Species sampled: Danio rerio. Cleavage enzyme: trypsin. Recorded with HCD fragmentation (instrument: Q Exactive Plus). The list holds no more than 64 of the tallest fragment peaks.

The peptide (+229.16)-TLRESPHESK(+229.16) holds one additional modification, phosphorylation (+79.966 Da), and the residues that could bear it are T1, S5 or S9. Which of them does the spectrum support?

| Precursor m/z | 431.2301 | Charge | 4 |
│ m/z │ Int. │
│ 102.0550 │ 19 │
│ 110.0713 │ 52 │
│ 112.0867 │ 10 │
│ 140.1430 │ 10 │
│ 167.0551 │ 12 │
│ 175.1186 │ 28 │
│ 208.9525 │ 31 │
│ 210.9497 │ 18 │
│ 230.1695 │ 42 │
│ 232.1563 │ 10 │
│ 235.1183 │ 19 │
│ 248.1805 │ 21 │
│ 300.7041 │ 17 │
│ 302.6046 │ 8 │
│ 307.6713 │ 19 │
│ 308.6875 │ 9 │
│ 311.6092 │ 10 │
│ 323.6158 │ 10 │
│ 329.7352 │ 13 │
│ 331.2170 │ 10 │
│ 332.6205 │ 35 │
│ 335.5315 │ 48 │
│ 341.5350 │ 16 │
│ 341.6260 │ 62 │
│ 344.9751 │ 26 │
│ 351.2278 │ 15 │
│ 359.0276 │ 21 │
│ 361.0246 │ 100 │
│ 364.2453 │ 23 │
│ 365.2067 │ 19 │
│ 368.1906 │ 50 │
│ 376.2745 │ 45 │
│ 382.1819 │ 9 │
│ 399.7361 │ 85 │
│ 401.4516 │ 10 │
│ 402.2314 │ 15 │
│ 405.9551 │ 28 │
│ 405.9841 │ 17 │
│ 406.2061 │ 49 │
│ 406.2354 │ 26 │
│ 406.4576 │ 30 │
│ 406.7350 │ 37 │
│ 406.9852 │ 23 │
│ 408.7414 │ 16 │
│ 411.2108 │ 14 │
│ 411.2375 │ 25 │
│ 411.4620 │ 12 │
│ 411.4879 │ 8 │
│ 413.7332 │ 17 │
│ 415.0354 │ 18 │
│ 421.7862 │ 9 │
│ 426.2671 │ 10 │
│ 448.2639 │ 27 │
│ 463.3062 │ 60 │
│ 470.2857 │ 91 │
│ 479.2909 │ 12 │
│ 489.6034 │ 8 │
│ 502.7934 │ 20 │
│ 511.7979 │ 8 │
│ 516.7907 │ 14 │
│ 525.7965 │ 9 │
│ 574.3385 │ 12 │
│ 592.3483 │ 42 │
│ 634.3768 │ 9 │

Ion evidence (b_3^2 at 300.7041 and b_1 at 331.2170) fits S5, not T1. y_4^2 at 365.2067, y_2 at 463.3062 and y_3 at 592.3483 will fit S5 but will not fit S9. Result: site S5, (+229.16)-TLRES(+79.97)PHESK(+229.16).

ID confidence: 0.99
Ions assigned: 399.7361: b_5-H3PO4^2, 463.3062: y_2, 110.0713: Imm-H, 376.2745: y_1, 230.1695: intact tag, 592.3483: y_3, 406.7350: precursor-H3PO4^4, 448.2639: b_6-H3PO4^2, 406.9852: precursor-H3PO4^4 13C, 365.2067: y_4^2, 102.0550: Imm-E, 413.7332: y_5^2, 300.7041: b_3^2, 516.7907: b_7-H3PO4^2, 574.3385: y_3-H2O, 112.0867: Imm-R-NH3, 232.1563: y_2^2, 331.2170: b_1